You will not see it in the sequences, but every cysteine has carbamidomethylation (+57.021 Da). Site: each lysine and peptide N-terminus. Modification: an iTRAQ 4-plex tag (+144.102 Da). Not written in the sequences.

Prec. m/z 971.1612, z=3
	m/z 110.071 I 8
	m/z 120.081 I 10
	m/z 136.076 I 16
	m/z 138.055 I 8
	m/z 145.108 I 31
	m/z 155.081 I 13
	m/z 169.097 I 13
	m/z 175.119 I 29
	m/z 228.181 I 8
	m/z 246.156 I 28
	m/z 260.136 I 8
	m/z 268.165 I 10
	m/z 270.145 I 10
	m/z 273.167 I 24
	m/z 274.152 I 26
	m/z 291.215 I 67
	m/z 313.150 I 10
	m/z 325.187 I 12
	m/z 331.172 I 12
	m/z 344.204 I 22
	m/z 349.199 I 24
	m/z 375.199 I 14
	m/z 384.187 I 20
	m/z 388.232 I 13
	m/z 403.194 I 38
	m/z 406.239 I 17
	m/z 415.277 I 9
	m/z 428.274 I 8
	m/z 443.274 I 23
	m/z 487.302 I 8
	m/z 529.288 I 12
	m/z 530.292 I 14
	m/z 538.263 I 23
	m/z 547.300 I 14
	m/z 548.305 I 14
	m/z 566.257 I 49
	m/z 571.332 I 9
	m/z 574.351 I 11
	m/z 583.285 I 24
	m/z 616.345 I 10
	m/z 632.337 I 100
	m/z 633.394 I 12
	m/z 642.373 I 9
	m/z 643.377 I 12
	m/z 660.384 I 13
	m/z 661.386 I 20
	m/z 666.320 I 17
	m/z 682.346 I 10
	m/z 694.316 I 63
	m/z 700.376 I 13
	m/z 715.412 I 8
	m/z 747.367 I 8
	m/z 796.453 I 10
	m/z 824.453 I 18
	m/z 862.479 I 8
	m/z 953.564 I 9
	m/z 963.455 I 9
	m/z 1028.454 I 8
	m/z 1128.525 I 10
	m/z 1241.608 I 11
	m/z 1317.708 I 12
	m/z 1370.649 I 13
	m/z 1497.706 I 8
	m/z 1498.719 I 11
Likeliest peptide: EEYQPATPGLGMFVEVKDPEDK
Reliability: highly likely
Also possible: none in contention
Chemical formula: C122[13C]9H203N28[15N]3O41S | Intensity explained: 53% | Bond coverage: 9 of 21 | Organism: Mus musculus
Labelled peaks:
| m/z | ion |
|---|---|
| 120.08 | imm. F |
| 136.08 | imm. Y |
| 145.11 | whole tag |
| 155.08 | internal-PG |
| 169.10 | internal-PA |
| 246.16 | a1 |
| 268.17 | internal-PGL |
| 270.15 | internal-PAT |
| 274.15 | b1 |
| 291.22 | y1 |
| 325.19 | internal-PGLG |
| 375.20 | a2 |
| 388.23 | y2-H2O |
| 403.19 | b2 |
| 406.24 | y2 |
| 487.30 | internal-VKD |
| 538.26 | a3 |
| 566.26 | b3 |
| 616.35 | internal-EVKD |
| 632.34 | y4 |
| 666.32 | a4 |
| 694.32 | b4 |
| 747.37 | y5 |
| 963.46 | b7 |

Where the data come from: The sample comes from Mus musculus. Sample conditions: material: sperm; itraq mix: Cmtm4 knockout and wild type. The protein sample was treated with trypsin for digestion. Analysis was carried out on Q Exactive.